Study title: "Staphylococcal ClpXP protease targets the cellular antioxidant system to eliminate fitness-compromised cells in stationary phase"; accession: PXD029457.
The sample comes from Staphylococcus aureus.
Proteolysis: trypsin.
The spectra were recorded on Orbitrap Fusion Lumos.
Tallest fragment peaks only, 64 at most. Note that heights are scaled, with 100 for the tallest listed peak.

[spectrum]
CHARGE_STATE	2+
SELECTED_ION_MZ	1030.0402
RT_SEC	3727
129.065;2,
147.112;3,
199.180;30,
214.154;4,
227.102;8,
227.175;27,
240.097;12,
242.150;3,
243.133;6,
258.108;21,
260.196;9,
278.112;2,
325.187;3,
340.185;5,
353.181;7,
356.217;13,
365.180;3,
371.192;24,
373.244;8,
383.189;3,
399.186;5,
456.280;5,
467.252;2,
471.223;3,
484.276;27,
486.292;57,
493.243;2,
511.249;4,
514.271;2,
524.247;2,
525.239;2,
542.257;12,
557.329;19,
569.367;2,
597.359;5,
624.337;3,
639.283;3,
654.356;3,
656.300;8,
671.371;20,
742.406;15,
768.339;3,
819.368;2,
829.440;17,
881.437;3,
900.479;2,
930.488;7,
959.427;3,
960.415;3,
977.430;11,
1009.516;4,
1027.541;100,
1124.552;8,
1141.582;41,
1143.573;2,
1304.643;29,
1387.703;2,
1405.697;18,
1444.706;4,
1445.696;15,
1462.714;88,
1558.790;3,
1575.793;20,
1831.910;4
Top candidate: IIEQIGTYNPTSANAPEIK, very high
Mods: none
Calculated monoisotopic mass: 2058.0633 Da
Error: +1.2 ppm
Intensity explained: 88%
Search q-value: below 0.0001
Protein's organism: Staphylococcus aureus
Precursor neutral mass: 2058.066 Da
Labelled peaks:
y_1 147.112
a_2 199.180
internal QI-CO 214.154
internal PE 227.102
b_2 227.175
internal EQ-H2O 240.097
internal QI 242.150
internal IE 243.133
internal EQ 258.108
y_2 260.196
internal YN 278.112
internal PEI 340.185
internal IEQ-H2O 353.181
b_3 356.217
internal IEQ 371.192
a_4 456.280
b_4-NH3 467.252
b_4 484.276
y_4 486.292
y_10 2+ 514.271
internal PTSANA 542.257
y_5 557.329
a_5 569.367
b_5 597.359
y_6 671.371
y_7 742.406
y_8 829.440
b_8-H2O 900.479
y_9 930.488
y_10 1027.541
y_11-NH3 1124.552
y_11 1141.582
y_12 1304.643
y_13 1405.697
y_14-H2O 1444.706
y_14-NH3 1445.696
y_14 1462.714
y_15 1575.793